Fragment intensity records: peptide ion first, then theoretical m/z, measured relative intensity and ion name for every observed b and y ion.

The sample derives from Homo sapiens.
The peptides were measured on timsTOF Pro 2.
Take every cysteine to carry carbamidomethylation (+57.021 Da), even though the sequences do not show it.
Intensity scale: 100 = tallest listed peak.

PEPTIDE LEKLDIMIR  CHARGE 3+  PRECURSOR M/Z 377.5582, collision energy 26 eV
```
1. productMz 288.203 height 100 label y2
2. productMz 419.243 height 53 label y3
3. productMz 484.313 height 15 label b4
4. productMz 532.328 height 72 label y4
5. productMz 647.354 height 45 label y5
6. productMz 760.439 height 27 label y6
7. productMz 888.534 height 35 label y7
```

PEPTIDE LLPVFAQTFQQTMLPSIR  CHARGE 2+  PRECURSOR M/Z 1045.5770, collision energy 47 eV
```
1. productMz 472.288 height 32 label y4
2. productMz 585.372 height 35 label y5
3. productMz 716.412 height 100 label y6
4. productMz 817.460 height 48 label y7
5. productMz 945.519 height 36 label y8
6. productMz 1073.577 height 83 label y9
7. productMz 1220.646 height 36 label y10
8. productMz 1321.693 height 64 label y11
9. productMz 1520.789 height 19 label y13
```

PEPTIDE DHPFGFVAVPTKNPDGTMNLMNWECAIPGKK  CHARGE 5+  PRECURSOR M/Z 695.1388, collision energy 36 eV
```
1. productMz 350.146 height 18 label b3
2. productMz 429.282 height 100 label y4
3. productMz 451.742 height 47 label y8++
4. productMz 497.214 height 27 label b4
5. productMz 542.366 height 69 label y5
6. productMz 554.236 height 38 label b5
7. productMz 601.803 height 44 label y10++
8. productMz 613.403 height 49 label y6
9. productMz 701.304 height 53 label b6
10. productMz 773.434 height 39 label y7
11. productMz 800.373 height 57 label b7
12. productMz 846.407 height 28 label y14++
13. productMz 871.410 height 17 label b8
14. productMz 970.478 height 16 label b9
15. productMz 1152.550 height 49 label y20++
16. productMz 1202.599 height 18 label y10
17. productMz 1333.639 height 15 label y11
```

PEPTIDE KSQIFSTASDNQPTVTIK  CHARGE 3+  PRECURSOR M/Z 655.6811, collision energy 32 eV
```
1. productMz 260.197 height 14 label y2
2. productMz 329.710 height 18 label y6++
3. productMz 344.193 height 21 label b3
4. productMz 346.192 height 40 label b6++
5. productMz 361.245 height 7 label y3
6. productMz 457.277 height 18 label b4
7. productMz 460.313 height 4 label y4
8. productMz 475.751 height 31 label b9++
9. productMz 533.264 height 24 label b10++
10. productMz 561.361 height 23 label y5
11. productMz 590.286 height 7 label b11++
12. productMz 604.345 height 29 label b5
13. productMz 654.315 height 14 label b12++
14. productMz 658.413 height 100 label y6
15. productMz 681.349 height 14 label y13++
16. productMz 691.377 height 21 label b6
17. productMz 786.472 height 16 label y7
18. productMz 792.425 height 11 label b7
19. productMz 853.423 height 23 label b16++
20. productMz 863.462 height 20 label b8
21. productMz 900.515 height 13 label y8
22. productMz 950.494 height 12 label b9
23. productMz 1015.542 height 14 label y9
24. productMz 1065.521 height 16 label b10
25. productMz 1102.574 height 8 label y10
26. productMz 1173.611 height 7 label y11
27. productMz 1179.564 height 16 label b11
28. productMz 1307.623 height 6 label b12
```

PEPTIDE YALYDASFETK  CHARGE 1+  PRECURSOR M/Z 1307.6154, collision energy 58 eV
```
1. productMz 348.192 height 7 label b3
2. productMz 377.203 height 26 label y3
3. productMz 511.255 height 28 label b4
4. productMz 524.271 height 47 label y4
5. productMz 611.304 height 66 label y5
6. productMz 626.282 height 22 label b5
7. productMz 682.341 height 100 label y6
8. productMz 697.319 height 16 label b6
9. productMz 784.351 height 19 label b7
10. productMz 797.368 height 21 label y7
11. productMz 931.420 height 20 label b8
12. productMz 960.431 height 30 label y8
13. productMz 1060.462 height 22 label b9
14. productMz 1073.515 height 28 label y9
15. productMz 1144.552 height 26 label y10
16. productMz 1161.510 height 16 label b10
```

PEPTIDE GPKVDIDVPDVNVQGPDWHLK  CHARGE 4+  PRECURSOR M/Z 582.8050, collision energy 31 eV
```
1. productMz 397.256 height 15 label y3
2. productMz 497.272 height 33 label b5
3. productMz 597.307 height 27 label y10++
4. productMz 610.356 height 12 label b6
5. productMz 698.362 height 40 label y5
6. productMz 725.383 height 100 label b7
7. productMz 795.415 height 35 label y6
8. productMz 824.451 height 42 label b8
9. productMz 852.436 height 71 label y7
10. productMz 980.495 height 58 label y8
11. productMz 1193.606 height 27 label y10
```